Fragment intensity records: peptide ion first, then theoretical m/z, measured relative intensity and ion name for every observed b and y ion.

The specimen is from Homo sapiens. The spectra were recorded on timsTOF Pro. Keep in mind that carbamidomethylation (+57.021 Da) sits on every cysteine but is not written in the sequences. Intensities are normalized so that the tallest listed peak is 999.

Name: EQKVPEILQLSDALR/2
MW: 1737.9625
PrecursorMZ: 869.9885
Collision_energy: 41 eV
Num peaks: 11
386.203 580 b3
485.272 402 b4
561.299 999 y5
674.383 430 y6
802.442 173 y7
915.526 385 y8
937.535 340 b8
1028.610 469 y9
1254.705 413 y11
1353.774 184 y12
1564.858 179 b14

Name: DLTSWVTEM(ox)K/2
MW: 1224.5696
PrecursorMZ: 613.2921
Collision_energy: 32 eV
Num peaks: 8
229.118 796 b2
330.166 796 b3
423.191 630 y3
524.238 181 y4
603.277 724 b5
623.307 999 y5
809.386 601 y6
896.418 492 y7

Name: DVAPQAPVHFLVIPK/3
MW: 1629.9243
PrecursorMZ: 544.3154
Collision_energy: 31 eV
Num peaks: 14
244.166 398 y2
357.250 999 y3
427.268 478 y7(2+)
525.329 118 y9(2+)
560.847 612 y10(2+)
569.402 569 y5
673.403 612 y12(2+)
708.922 478 y13(2+)
716.471 285 y6
758.456 376 y14(2+)
778.409 505 b8
853.529 521 y7
1049.651 263 y9
1120.688 403 y10

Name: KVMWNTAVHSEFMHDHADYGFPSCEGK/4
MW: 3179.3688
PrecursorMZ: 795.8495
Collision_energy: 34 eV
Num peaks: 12
359.211 447 b3
580.240 939 y5
677.292 991 y6
715.848 848 b12(2+)
741.801 999 y13(2+)
881.382 379 y8
930.487 704 b8
1011.459 908 b17(2+)
1125.952 439 y19(2+)
1230.510 500 y11
1261.529 340 y22(2+)
1411.590 386 y24(2+)

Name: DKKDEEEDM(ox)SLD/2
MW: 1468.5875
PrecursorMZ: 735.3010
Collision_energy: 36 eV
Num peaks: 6
487.251 462 b4
616.294 741 b5
745.336 784 b6
874.379 763 b7
989.406 290 b8
1226.473 999 y10

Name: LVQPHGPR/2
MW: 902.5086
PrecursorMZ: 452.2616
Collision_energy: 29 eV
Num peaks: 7
272.172 342 y2
329.193 251 y3
341.218 200 b3
466.252 142 y4
563.305 999 y5
691.363 167 y6
790.432 284 y7

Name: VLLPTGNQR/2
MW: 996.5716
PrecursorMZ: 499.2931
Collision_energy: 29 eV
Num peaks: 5
474.242 227 y4
575.290 795 y5
672.342 999 y6
785.426 338 y7
898.510 207 y8

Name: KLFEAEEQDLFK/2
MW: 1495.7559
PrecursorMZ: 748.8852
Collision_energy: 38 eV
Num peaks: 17
294.181 589 y2
389.255 381 b3
407.265 999 y3
518.297 566 b4
522.292 647 y4
589.334 479 b5
650.351 335 y5
718.377 410 b6
779.393 312 y6
847.420 502 b7
908.436 248 y7
979.473 693 y8
1090.505 595 b9
1108.516 427 y9
1203.589 416 b10
1255.584 52 y10
1368.668 260 y11

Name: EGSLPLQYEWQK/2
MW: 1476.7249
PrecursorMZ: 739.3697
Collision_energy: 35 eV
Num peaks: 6
274.103 999 b3
590.293 612 y4
753.357 520 y5
881.415 239 y6
994.499 661 y7
1091.552 457 y8